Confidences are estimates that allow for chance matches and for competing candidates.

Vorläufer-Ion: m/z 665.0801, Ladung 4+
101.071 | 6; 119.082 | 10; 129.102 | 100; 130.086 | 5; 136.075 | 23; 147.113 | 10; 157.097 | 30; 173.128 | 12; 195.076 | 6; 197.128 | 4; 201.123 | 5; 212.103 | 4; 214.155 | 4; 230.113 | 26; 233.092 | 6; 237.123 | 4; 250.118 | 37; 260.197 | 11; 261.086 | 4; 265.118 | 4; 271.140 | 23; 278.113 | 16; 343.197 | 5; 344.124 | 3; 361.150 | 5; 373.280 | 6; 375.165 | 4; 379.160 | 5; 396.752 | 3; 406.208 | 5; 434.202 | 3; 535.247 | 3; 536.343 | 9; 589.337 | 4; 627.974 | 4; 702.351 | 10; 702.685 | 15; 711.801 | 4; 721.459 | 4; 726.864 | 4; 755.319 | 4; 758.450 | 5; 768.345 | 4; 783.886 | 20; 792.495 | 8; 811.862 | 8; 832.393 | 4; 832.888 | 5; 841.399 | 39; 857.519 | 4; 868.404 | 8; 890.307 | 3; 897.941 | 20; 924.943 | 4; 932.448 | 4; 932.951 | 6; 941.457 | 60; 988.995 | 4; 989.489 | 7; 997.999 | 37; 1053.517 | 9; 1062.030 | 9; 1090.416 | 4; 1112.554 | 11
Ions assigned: Imm-Q = 101.071, a2 = 129.102, y1-NH3 = 130.086, Imm-Y = 136.075, y1 = 147.113, b2 = 157.097, int(LS-CO) = 173.128, int(LS) = 201.123, int(TQ-H2O) = 212.103, int(TQ) = 230.113, int(YT-CO) = 237.123, int(NY-CO) = 250.118, y2 = 260.197, int(YT) = 265.118, b3 = 271.140, int(NY) = 278.113, int(TQL) = 343.197, int(NYT-H2O) = 361.150, y3 = 373.280, int(NYT) = 379.160, y7++ = 396.752, a4 = 406.208, b4 = 434.202, b5 = 535.247, y4 = 536.343, y10++ = 589.337, y16+++ = 627.974, y6 = 721.459, y12++ = 726.864, y13++ = 783.886, y7 = 792.495, y14-H2O++ = 832.393, y14-NH3++ = 832.888, y14++ = 841.399, y15++ = 897.941, y16-H2O++ = 932.448, y16-NH3++ = 932.951, y16++ = 941.457, y17-H2O++ = 988.995, y17-NH3++ = 989.489, y17++ = 997.999, y18-NH3++ = 1053.517, y18++ = 1062.030, y19++ = 1112.554
Sequences that fit:
- GVNYTQLSIDNC(cam)DRNDAGKYILK 99%
Mods: carbamidomethylation on C12
Chemical formula: C113H181N33O39S
Precursor error: -0.1 ppm
Backbone bonds with an ion: 17 of 22
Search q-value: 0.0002
Protein: Titin (TTN, Q8WZ42)
Order not shown by the fragments: G1-V2, C12-D13, R14-D16, G18-K19

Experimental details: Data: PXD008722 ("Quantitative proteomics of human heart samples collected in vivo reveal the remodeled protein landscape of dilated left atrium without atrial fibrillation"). The sample derives from Homo sapiens. Experimental condition: material: right atrium biopsy; clinical group: mitral valve regurgitation; fraction: 9. The digesting enzyme was trypsin. The peptide ions were fragmented by HCD; the mass spectrometer was Q Exactive.